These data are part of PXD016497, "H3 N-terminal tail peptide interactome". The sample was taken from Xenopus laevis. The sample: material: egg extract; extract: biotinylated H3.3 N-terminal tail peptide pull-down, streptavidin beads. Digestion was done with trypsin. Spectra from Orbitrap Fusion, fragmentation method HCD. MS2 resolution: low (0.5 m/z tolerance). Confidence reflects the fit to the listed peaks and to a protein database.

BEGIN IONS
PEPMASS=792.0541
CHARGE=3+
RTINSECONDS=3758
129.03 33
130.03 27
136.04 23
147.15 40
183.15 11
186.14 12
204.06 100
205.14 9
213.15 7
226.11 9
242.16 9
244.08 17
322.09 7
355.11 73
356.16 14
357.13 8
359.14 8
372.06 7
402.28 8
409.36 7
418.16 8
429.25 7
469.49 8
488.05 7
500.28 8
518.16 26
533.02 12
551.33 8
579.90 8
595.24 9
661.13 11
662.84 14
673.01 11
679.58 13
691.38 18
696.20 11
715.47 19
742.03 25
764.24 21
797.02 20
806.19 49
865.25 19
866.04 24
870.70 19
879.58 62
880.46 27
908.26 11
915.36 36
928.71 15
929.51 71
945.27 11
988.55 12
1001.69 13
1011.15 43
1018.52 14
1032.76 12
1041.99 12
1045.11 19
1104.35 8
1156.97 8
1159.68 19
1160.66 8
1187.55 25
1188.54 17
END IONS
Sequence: RTELFVAAEGIHTGQFVYC[Trioxidation]GK (moderate)
Measured neutral mass: 2373.140 Da
Interpreted peaks: a1 or y1-H2O at 129.03, imm. Y at 136.04, y1 at 147.15, y2-H2O at 186.14, y2 at 204.06, y3 at 355.11, y3 isotope at 356.16, a3 at 359.14, b7(2+) at 409.36, b4 at 500.28, y4 at 518.16, b12(2+) at 662.84, y12(2+) at 679.58, b14(2+) at 742.03, y6 at 764.24, b15-H2O(2+) at 797.02, b15(2+) at 806.19, b16(2+) at 879.58, b18-H2O(2+) at 1001.69, y10 or b11 at 1187.55